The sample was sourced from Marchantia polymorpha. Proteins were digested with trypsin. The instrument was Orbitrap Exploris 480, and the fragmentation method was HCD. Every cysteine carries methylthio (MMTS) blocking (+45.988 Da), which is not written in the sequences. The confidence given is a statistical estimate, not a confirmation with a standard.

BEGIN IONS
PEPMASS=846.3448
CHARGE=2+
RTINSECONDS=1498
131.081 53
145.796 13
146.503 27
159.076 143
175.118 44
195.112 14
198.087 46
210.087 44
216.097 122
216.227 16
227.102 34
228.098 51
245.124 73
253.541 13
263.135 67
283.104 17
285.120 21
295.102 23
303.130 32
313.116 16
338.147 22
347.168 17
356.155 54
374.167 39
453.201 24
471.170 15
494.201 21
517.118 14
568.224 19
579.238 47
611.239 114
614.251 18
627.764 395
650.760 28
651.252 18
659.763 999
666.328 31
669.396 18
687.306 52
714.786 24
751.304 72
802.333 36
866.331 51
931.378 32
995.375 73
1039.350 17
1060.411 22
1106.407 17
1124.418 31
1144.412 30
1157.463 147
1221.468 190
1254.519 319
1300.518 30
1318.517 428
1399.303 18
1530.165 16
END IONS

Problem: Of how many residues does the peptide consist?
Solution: Residues: 15.

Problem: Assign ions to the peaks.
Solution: {"a2": 131.081, "b2": 159.076, "y1": 175.118, "int PP": 195.112, "int SQ-H2O": 198.087, "int SQ": 216.097, "int PE": 227.102, "b3-H2O": 228.098, "int SSQ-H2O": 285.120, "int SSQ": 303.130, "y3": 347.168, "b4-H2O": 356.155, "b4": 374.167, "int PPEE": 453.201, "int PEED": 471.170, "y4": 494.201, "int PPEED": 568.224, "y10-CH4SO++": 579.238, "y10++": 611.239, "y11-CH4SO++": 627.764, "y11-H2O++": 650.760, "y11-NH3++": 651.252, "y11++": 659.763, "y6-CH4SO": 687.306, "y12-H2O++": 714.786, "y6": 751.304, "y7-CH4SO": 802.333, "y7": 866.331, "y8-CH4SO": 931.378, "y8": 995.375, "y9-CH4SO": 1060.411, "y9-H2O": 1106.407, "y9": 1124.418, "y10-CH4SO": 1157.463, "y10": 1221.468, "y11-CH4SO": 1254.519, "y11-H2O": 1300.518, "y11": 1318.517}

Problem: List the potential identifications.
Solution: ASSQPPEEDQEM(+15.99)GDR [99%]

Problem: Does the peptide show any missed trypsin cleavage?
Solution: None.